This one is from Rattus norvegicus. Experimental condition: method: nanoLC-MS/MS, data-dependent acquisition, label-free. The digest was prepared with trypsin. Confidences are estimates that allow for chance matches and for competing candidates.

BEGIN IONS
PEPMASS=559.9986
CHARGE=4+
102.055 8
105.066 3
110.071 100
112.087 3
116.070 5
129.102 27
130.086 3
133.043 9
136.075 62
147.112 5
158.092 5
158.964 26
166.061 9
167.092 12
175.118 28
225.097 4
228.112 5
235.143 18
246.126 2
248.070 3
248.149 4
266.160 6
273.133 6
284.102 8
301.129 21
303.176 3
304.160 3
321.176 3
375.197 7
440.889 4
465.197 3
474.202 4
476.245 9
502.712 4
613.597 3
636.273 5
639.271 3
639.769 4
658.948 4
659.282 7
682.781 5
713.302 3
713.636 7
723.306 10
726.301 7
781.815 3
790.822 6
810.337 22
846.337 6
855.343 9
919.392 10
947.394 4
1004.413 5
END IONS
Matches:
1. VYHKEESSC[+57.0215]IH[+57.0215]SSC[+57.0215]TAER (prob. 0.75)
Precursor neutral mass: 2235.965 Da
Fragment annotation:
175.118,y1 +R
304.160,y2 +E
375.197,y3 +A
476.245,y4 +T
636.273,y5 +C[+57.0215]
723.306,y6 +S
810.337,y7 +S
1004.413,y8 +H[+57.0215]
502.712,y8++
639.271,y10++ +C[+57.0215]I
682.781,y11++ +S
726.301,y12++ +S
790.822,y13++ +E
855.343,y14++ +E
919.392,y15++ +K
658.948,y16+++ +H
713.302,y17+++ +Y
158.092,y1-NH3
781.815,y13-H2O++
846.337,y14-H2O++
235.143,a2
248.070,int SC[+57.0215]
266.160,int HK
273.133,int YH-CO
301.129,int YH
102.055,imm. E
110.071,imm. H
112.087,imm. R-NH3
133.043,imm. C(cam)
136.075,imm. Y
639.769,y10++ M+1
659.282,y16+++ M+1
713.636,y17+++ M+1